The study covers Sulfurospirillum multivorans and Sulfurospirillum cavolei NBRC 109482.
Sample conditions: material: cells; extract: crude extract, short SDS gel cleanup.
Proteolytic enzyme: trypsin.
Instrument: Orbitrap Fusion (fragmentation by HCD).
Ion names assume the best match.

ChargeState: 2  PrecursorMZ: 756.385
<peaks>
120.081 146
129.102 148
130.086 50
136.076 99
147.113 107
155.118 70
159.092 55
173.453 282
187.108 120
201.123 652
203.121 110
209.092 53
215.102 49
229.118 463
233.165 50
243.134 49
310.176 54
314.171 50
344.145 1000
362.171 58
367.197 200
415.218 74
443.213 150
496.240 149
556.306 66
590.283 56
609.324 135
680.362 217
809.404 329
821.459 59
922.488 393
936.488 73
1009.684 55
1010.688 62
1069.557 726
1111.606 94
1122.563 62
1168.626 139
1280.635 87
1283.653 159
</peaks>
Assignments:
y1 +K: 147.113
y2 +Y: 310.176
y3 +G: 367.197
y4 +E: 496.240
y5 +L: 609.324
y6 +A: 680.362
y7 +E: 809.404
y8 +L: 922.488
y9 +F: 1069.557
y10 +V: 1168.626
y11 +D: 1283.653
b2 +DL: 229.118
b3 +D: 344.145
b4 +V: 443.213
b5 +F: 590.283
y1-H2O: 129.102
y1-NH3: 130.086
a2: 201.123
a4: 415.218
int. DV-CO: 187.108
int. DV: 215.102
int. LE: 243.134
int. LEA: 314.171
int. DVF: 362.171
immonium F: 120.081
immonium Y: 136.076
Matches:
1. DLDVFLEALEGYK: 99%
Calculated monoisotopic mass: 1510.7555 Da
Explained intensity: 83%
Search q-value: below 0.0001
Protein: CHAD domain-containing protein (SMUL_1254, A0AA86AKL6)
Position in protein: 89-101
Species: Sulfurospirillum multivorans
Neutral mass: 1510.755 Da
Order taken from the database: D1-L2